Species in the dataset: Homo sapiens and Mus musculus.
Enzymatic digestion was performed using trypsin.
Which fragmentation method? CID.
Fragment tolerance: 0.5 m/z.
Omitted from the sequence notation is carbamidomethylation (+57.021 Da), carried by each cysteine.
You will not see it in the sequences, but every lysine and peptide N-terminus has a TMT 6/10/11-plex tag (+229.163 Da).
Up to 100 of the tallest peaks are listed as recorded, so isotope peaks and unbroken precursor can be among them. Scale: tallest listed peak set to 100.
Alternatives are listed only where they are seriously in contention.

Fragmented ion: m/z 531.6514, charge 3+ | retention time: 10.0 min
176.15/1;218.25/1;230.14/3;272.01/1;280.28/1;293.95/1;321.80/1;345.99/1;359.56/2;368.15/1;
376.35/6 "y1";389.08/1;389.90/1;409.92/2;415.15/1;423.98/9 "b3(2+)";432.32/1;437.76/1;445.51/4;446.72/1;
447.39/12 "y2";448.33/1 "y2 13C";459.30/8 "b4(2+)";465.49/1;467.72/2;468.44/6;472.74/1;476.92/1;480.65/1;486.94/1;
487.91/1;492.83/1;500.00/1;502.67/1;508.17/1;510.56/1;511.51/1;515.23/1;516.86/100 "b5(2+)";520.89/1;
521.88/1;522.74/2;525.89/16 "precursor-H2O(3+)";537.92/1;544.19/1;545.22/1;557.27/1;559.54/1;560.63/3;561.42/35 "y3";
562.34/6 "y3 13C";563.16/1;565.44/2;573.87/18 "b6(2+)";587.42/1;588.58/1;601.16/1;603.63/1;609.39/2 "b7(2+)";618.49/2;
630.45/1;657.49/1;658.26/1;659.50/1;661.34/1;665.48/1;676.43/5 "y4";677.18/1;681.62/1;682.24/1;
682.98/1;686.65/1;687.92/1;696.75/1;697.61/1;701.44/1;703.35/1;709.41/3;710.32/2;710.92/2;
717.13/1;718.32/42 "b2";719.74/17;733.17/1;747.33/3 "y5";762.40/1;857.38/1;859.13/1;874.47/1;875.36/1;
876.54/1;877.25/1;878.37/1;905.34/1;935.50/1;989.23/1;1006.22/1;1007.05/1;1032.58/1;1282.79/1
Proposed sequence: KMQAN[+0.9840]NAK
Probability: 85%
Alternative assignments: KMQANN[+0.9840]AK, 15%
Calculated monoisotopic mass: 1591.9324 Da | Precursor error: -0.0 ppm | Share of listed intensity explained: 73% | Bond coverage: 6 of 7 | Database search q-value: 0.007